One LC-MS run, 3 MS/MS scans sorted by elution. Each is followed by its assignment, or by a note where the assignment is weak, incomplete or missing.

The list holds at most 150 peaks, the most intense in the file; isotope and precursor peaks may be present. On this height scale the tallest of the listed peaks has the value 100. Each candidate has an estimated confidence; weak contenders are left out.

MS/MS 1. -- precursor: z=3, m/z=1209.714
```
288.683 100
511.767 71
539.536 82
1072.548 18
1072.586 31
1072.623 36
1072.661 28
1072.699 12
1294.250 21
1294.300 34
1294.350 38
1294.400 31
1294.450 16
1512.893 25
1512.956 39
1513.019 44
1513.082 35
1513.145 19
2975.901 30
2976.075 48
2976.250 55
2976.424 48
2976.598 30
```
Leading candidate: no peptide assigned

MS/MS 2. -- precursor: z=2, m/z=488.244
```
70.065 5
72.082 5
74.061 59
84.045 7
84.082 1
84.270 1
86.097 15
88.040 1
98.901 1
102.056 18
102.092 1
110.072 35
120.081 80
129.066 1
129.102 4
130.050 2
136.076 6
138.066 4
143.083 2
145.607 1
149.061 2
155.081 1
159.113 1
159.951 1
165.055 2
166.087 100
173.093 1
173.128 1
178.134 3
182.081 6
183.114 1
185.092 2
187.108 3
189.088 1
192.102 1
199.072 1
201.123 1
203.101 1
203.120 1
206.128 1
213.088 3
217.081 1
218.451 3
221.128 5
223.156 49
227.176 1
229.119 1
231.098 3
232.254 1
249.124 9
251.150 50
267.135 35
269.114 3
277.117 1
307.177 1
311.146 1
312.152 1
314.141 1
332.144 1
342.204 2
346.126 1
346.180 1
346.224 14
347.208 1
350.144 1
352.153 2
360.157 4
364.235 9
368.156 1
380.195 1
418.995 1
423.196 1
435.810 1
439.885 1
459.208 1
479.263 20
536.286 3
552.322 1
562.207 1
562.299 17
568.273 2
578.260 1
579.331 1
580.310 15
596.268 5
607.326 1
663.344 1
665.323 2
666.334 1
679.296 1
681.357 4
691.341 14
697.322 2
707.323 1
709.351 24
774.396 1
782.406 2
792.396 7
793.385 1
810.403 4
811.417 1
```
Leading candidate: HILDTETF, fairly high, 90%
Molecular formula: C44H66N10O15
Calculated mass: 974.4709 Da
Matched peaks:
immonium T 74.061
immonium E-H2O 84.045
immonium L/I 86.097
immonium D 88.040
immonium E 102.056
immonium H 110.072
immonium F 120.081
y1 166.087
internal-DT-CO 189.088
internal-DT-H2O 199.072
internal-LD-CO 201.123
internal-TE-CO 203.101
internal-TE-H2O 213.088
internal-DT 217.081
a2 223.156
internal-IL 227.176
internal-LD 229.119
internal-TE 231.098
y2-H2O 249.124
b2 251.150
y2 267.135
internal-TET 332.144
internal-ILD 342.204
internal-DTE 346.126
b3-H2O 346.224
b3 364.235
internal-LDTE 459.208
b4 479.263
b5-H2O 562.299
b5 580.310
a6 681.357
b6-H2O 691.341
y6-H2O 707.323
b6 709.351
a7 782.406
b7-H2O 792.396
b7 810.403

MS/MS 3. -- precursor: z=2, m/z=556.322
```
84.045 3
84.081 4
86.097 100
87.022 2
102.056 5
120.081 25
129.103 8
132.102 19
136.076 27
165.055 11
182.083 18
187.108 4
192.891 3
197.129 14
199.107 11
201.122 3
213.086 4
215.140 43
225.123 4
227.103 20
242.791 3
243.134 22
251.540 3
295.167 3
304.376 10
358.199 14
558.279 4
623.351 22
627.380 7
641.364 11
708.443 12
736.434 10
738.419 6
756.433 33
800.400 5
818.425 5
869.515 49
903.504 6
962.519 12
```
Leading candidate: ELIERIPEL, high, 98%
Molecular formula: C50H86N12O16
Calculated mass: 1110.6285 Da
Matched peaks:
immonium E-H2O 84.045
immonium L/I 86.097
a1 102.056
y1 132.102
internal-PE-CO 199.107
a2 215.140
b2-H2O 225.123
internal-PE 227.103
b2 243.134
y3 358.199
b5-H2O 623.351
y5 627.380
b5 641.364
b6-H2O 736.434
y6-H2O 738.419
y6 756.433
y7 869.515

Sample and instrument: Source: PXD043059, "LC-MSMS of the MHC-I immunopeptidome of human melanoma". The sample originates from Homo sapiens. Experimental condition: extract: MHC class I immunoprecipitated peptides. No enzymatic digestion preceded the measurement of these peptides. Spectra from orbitrap.